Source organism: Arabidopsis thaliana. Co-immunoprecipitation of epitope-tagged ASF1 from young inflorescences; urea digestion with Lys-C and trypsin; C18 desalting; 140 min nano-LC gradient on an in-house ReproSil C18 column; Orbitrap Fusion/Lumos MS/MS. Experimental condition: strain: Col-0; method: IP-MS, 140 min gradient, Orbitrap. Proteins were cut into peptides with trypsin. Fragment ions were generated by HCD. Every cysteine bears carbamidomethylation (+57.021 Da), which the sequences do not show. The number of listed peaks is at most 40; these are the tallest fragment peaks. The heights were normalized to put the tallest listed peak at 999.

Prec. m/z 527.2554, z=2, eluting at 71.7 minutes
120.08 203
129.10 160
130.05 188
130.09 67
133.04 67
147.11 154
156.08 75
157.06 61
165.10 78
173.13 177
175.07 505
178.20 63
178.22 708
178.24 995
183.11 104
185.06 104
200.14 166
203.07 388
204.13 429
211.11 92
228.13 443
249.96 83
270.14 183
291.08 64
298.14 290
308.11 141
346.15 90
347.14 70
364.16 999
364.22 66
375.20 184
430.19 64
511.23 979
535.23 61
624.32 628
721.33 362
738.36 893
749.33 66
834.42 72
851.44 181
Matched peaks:
immonium F: 120.08
y1-18: 129.10
y1-17: 130.09
immonium C(cam): 133.04
y1: 147.11
a2: 175.07
b2-18: 185.06
internal LN-28: 200.14
b2: 203.07
y2: 204.13
internal LN: 228.13
b3-18: 298.14
internal FC: 308.11
y3-18: 346.15
y3-17: 347.14
y3: 364.16
internal NLF: 375.20
b4: 430.19
y4: 511.23
internal NLFC: 535.23
y5: 624.32
y6-17: 721.33
y6: 738.36
y7-17: 834.42
y7: 851.44
Interpretation: DSLNLFCGK
ID confidence: high
PTMs: only the fixed ones
Molecular formula: C45H72N12O15S
Theoretical neutral mass: 1052.4961 Da
Precursor error: +0.2 ppm
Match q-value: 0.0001
Measured neutral mass: 1052.496 Da
Residues whose order the peaks leave open: D1-S2